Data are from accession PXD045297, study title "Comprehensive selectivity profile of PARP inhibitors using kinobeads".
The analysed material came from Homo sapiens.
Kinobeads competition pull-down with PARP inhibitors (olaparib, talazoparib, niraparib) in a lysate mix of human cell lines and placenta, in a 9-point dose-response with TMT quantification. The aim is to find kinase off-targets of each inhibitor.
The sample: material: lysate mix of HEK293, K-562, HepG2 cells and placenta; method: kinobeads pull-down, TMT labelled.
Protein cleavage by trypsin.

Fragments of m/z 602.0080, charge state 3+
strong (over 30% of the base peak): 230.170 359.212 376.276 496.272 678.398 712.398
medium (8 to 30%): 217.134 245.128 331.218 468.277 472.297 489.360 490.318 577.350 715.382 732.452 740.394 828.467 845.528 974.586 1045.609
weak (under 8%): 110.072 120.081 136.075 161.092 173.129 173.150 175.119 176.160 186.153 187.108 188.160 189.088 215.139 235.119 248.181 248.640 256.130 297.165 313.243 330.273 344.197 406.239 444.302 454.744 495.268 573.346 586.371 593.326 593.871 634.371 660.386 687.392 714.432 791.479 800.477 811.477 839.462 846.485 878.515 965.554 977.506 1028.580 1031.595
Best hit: (tmt)-EHPFVSSITSNK(tmt) (secure)
Mods: a TMT 6/10/11-plex tag on the N-terminus and a TMT 6/10/11-plex tag on K12
Elemental formula: C75[13C]8H132N18[15N]2O24
Monoisotopic mass: 1802.9932 Da
Explained intensity: 75%
Backbone bonds with an ion: 11 of 11
From protein: Serine/threonine-protein kinase 10 (STK10, O94804)
Residues: 290-301
Peptide ends: one end was not made by the enzyme
Peaks accounted for:
H immonium 110.072
F immonium 120.081
TS-CO internal 161.092
VS internal 187.108
TS internal 189.088
IT internal 215.139
PF-CO internal 217.134
tag ion 230.170
HP internal 235.119
PF internal 245.128
b2++ 248.640
b3++ 297.165
a1 331.218
PFV internal 344.197
b1 359.212
y1 376.276
b6-H2O++ 454.744
a2 468.277
y2 490.318
b2 496.272
y3 577.350
b3 593.326
y4-H2O 660.386
y4 678.398
a4 712.398
b4 740.394
y5 791.479
b5 839.462
y6 878.515
y7 965.554